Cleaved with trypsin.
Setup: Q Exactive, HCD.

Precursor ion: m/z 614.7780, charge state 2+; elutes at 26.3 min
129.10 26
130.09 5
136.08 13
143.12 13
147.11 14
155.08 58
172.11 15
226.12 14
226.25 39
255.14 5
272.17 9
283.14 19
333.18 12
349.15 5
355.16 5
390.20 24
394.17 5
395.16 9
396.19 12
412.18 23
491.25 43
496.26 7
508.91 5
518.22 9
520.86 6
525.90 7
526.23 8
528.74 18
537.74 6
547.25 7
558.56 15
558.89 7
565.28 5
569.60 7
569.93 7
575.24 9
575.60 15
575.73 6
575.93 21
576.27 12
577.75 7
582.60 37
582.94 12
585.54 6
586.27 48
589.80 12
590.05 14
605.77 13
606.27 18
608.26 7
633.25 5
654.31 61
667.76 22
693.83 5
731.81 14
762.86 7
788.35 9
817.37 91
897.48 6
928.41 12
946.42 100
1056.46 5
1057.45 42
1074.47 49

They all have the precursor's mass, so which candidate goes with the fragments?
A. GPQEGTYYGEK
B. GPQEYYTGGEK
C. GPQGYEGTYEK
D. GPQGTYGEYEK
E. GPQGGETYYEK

Candidate B. Matched b and y ions by option: 10 for A, 14 for B, 7 for C, 8 for D and 8 for E.

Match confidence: 99%
What each peak is:
129.10	y1-H2O
130.09	y1-NH3
136.08	Imm-Y
147.11	y1
155.08	b2
226.12	PQ internal
255.14	a3
283.14	b3
333.18	y3
355.16	PQE internal
390.20	y4
394.17	b4-H2O
395.16	b4-NH3
412.18	b4
491.25	y5
528.74	y9-H2O²⁺
537.74	y9²⁺
547.25	a5
575.24	b5
577.75	y10-NH3²⁺
586.27	y10²⁺
605.77	p-H2O²⁺
606.27	p-NH3²⁺
654.31	y6
817.37	y7
928.41	y8-H2O
946.42	y8
1056.46	y9-H2O
1057.45	y9-NH3
1074.47	y9